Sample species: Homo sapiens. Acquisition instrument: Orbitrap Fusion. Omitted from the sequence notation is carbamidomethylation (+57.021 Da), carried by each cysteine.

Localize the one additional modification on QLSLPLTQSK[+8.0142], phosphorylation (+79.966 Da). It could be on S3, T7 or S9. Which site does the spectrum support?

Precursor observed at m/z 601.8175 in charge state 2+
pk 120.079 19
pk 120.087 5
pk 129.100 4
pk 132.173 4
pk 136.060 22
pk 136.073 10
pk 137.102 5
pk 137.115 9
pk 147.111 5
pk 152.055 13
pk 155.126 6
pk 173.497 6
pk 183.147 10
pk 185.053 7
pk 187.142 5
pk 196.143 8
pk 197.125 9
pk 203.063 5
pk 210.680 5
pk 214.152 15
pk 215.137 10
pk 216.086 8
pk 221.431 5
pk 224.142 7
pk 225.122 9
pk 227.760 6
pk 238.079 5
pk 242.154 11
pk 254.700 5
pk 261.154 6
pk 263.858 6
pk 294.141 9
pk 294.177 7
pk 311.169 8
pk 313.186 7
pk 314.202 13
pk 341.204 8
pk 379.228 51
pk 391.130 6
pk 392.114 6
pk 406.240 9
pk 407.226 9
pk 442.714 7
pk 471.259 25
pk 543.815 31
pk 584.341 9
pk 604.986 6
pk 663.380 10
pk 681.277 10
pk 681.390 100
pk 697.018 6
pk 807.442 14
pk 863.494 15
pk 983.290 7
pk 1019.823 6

QLS[+79.9663]LPLTQSK[+8.0142], modified at S3. Putting the modification on S3 matches y4 at 471.259, y5 at 584.341 and y6 at 681.390; putting it on T7 does not. y4 at 471.259, y5 at 584.341 and y6 at 681.390 will fit S3 but will not fit S9.

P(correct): 99%
Annotation:
681.390 → y6
471.259 → y4
214.152 → a2
863.494 → b8-H3PO4
242.154 → b2
663.380 → y6-H2O
225.122 → b2-NH3
137.115 → y1-H2O
584.341 → y5
311.169 → b3-H3PO4
341.204 → y6++
224.142 → b2-H2O
392.114 → b3-NH3
391.130 → b3-H2O
155.126 → y1